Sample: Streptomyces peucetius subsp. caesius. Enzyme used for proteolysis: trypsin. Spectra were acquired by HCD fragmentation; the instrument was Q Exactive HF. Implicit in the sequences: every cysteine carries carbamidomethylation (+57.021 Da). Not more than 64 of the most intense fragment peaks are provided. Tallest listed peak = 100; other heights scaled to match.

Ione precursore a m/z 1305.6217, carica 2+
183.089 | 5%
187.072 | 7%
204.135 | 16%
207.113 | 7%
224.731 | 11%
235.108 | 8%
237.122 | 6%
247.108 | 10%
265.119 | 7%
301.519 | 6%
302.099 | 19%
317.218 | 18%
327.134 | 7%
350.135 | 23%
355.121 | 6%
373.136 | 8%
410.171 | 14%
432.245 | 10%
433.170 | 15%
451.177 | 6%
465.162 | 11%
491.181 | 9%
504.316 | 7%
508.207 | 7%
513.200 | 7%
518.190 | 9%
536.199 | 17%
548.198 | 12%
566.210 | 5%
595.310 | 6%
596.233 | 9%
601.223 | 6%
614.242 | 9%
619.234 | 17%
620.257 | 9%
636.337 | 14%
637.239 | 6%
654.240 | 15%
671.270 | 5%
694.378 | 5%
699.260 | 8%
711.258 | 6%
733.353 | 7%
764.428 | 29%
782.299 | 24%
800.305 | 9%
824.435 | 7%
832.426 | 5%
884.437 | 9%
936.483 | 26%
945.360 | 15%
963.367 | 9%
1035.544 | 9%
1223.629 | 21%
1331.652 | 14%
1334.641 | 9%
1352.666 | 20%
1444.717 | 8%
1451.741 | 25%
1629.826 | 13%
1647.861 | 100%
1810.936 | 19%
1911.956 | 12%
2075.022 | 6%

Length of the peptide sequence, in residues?
24 amino acid residues.

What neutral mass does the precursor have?
The value is 2609.229 Da, the product of (m/z − 1.00728) and 2.

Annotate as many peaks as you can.
y2 = 204.14; y3 = 317.22; y4 = 432.25; y6 = 636.34; y7 = 764.43; y9 = 936.48; y10 = 1035.54; y12 = 1223.63; y13 = 1352.67; y14 = 1451.74; y16 = 1647.86; y16++ = 824.44; y17 = 1810.94; y18 = 1911.96; y19 = 2075.02; b2 = 235.11; b3 = 350.14; b5 = 536.20; b6 = 699.26; b7 = 800.31; b8 = 963.37; y13-H2O = 1334.64; y16-H2O = 1629.83; b5-H2O = 518.19; b7-H2O = 782.30; b8-H2O = 945.36; a2 = 207.11; a5 = 508.21; a6 = 671.27; internal AD = 187.07; internal YT-CO = 237.12; internal YT-H2O = 247.11; internal YT = 265.12; internal DGE = 302.10; internal ADGE = 373.14; internal DGEY = 465.16

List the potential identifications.
YADGEYTYPVVESTVGDKGFDIGK
Match confidence: 0.99

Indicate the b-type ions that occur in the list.
b2, b3, b5, b6, b7 and b8.

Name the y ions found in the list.
y2, y3, y4, y6, y7, y9, y10, y12, y13, y14, y16, y17, y18 and y19.

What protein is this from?
Citrate synthase (OGH68_12335, A0ABY6I8L1), residues 10 to 33.